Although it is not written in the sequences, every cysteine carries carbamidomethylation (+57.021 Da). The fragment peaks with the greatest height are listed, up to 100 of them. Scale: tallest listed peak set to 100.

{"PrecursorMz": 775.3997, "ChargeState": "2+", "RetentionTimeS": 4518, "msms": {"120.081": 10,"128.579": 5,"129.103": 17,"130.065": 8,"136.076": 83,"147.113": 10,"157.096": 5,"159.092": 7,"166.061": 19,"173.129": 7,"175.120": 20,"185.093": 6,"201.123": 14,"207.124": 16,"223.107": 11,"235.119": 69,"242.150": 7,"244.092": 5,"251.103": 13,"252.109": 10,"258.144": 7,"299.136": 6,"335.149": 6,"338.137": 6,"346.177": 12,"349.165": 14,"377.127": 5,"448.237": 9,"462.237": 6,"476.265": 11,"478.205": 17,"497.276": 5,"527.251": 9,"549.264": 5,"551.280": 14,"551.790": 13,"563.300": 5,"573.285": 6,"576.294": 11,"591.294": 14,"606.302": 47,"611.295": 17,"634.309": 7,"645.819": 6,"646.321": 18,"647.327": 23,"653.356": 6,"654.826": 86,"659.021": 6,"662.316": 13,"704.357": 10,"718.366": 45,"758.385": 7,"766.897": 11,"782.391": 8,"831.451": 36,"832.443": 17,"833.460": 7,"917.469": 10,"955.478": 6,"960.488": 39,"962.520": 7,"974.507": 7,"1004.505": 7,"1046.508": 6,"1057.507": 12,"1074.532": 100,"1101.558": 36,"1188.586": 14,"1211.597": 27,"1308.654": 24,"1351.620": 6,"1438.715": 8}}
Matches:
1. AGLPHNEIAAQICR, 0.99
Mods: only the fixed ones | Monoisotopic mass: 1548.7831 Da | Error: +1.1 ppm | Intensity explained: 59% | Bond coverage: 11 of 13 | Order not shown by the fragments: A1-L3
Ions assigned: 175.120 -> y1, 207.124 -> int(PH-28), 235.119 -> int(PH), 242.150 -> b3, 244.092 -> int(NE), 252.109 -> int(HN), 335.149 -> y2, 349.165 -> int(PHN), 448.237 -> y3, 476.265 -> b5, 478.205 -> int(PHNE), 551.790 -> b11^2, 573.285 -> b6-17, 576.294 -> y4, 606.302 -> y10^2, 645.819 -> y11-18^2, 646.321 -> y11-17^2, 647.327 -> y5, 654.826 -> y11^2, 718.366 -> y6, 766.897 -> prec-17^2, 831.451 -> y7, 832.443 -> b8, 960.488 -> y8, 974.507 -> b10, 1057.507 -> y9-17, 1074.532 -> y9, 1211.597 -> y10, 1308.654 -> y11

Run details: Proteins were subjected to digestion with trypsin. These spectra were measured on Q Exactive HF.